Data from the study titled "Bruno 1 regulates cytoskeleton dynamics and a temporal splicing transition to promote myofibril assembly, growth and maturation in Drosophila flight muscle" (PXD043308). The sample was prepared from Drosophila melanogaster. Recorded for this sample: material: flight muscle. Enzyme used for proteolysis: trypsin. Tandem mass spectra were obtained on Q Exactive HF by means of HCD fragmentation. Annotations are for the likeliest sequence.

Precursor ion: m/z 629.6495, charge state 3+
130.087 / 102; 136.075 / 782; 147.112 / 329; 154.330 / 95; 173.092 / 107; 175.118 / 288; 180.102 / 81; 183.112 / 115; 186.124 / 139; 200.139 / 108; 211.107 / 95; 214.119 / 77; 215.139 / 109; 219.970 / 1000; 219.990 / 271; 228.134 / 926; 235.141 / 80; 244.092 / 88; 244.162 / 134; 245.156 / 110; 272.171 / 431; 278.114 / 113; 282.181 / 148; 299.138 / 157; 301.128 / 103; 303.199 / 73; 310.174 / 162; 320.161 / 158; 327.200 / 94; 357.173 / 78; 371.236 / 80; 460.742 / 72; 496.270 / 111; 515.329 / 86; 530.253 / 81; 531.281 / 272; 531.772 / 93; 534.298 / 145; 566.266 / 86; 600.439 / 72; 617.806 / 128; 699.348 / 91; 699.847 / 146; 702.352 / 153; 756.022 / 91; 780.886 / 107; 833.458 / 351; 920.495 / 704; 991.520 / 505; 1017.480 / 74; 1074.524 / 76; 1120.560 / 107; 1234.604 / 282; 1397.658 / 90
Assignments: y1 +R (175.118), y2 +P (272.171), y3 +V (371.236), y3++ (186.124), y4 +Y (534.298), y7 +GGK(cam) (833.458), y8 +S (920.495), y8++ (460.742), y9 +A (991.520), y9++ (496.270), y10 +E (1120.560), y11 +N (1234.604), y11++ (617.806), y12 +Y (1397.658), y12++ (699.348), y13++ +Y (780.886), b2 +IN (228.134), b3 +V (327.200), b2-NH3 (211.107), b3-NH3 (310.174), a2 (200.139), int NV (214.119), int NE (244.092), int YN (278.114), imm Y (136.075), y12++ isotope (699.847)
Leading candidate: INVYYNEASGGK(cam)YVPR [favoured]